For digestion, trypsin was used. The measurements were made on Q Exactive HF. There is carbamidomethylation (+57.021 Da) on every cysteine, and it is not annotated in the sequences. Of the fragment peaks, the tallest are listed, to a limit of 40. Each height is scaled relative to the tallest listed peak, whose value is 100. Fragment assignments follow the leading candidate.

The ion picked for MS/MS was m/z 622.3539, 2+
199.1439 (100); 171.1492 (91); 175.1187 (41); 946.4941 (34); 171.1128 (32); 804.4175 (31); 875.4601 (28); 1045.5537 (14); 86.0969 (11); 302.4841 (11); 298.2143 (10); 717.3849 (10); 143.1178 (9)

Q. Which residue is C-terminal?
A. Arginine, symbol R.

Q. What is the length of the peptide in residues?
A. The peptide has 13 residues.

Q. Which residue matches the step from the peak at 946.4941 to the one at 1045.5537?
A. gap=99.0596; residue=valine (V); residue mass=99.0684

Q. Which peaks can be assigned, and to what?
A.
175.12: y1
717.38: y7
804.42: y8
875.46: y9
946.49: y10
1045.55: y11
199.14: b2
298.21: b3
171.15: a2
143.12: internal VA-28
171.11: internal VA
86.10: immonium L/I

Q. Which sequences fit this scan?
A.
- VVVAASGTGLVDR | 99%

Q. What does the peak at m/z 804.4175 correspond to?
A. Peak at m/z 804.4175, assigned y8: the last 8 residues (SGTGLVDR), charge 1+.

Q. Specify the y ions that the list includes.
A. y1, y7, y8, y9, y10 and y11.

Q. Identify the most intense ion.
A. The peak at m/z 199.1439 belongs to b2, i.e. the first 2 residues (VV), charge 1+.